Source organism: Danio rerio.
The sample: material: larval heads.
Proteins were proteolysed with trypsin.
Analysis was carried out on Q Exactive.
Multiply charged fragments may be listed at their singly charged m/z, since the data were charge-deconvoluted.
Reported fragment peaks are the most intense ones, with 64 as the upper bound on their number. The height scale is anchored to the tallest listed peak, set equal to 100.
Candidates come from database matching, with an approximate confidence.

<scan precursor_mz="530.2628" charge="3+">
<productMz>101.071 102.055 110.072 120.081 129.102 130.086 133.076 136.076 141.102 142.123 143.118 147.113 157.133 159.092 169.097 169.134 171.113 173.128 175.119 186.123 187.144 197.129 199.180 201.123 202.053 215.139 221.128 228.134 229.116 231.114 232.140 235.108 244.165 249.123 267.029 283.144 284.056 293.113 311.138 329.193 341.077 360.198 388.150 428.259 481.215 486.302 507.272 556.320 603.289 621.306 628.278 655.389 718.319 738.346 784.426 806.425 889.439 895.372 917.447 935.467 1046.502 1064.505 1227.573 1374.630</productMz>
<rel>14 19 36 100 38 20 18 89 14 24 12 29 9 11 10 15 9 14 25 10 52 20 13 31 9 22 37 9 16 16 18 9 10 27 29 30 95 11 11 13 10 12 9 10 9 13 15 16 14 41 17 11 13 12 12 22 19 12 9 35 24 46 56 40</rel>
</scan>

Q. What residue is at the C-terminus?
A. R, arginine.

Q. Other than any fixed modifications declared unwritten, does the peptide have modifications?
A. Yes (carbamidomethylation on K7).

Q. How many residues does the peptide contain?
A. Number of residues: 12.

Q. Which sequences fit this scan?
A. ITFYEEK(cam)NFQGR
Probability correct: 0.90

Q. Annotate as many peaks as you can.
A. 175.119 is y1, 232.140 is y2, 360.198 is y3, 507.272 is y4, 621.306 is y5, 806.425 is y6, 935.467 is y7, 1064.505 is y8, 1227.573 is y9, 1374.630 is y10, 738.346 is y11++, 215.139 is b2, 917.447 is y7-H2O, 1046.502 is y8-H2O, 197.129 is b2-H2O, 187.144 is a2, 221.128 is int TF-CO, 231.114 is int TF-H2O, 249.123 is int TF, 283.144 is int FY-CO, 293.113 is int YE, 311.138 is int FY, 101.071 is imm Q, 102.055 is imm E, 120.081 is imm F, 136.076 is imm Y

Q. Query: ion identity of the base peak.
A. m/z 120.081, ion imm F, the immonium ion of phenylalanine.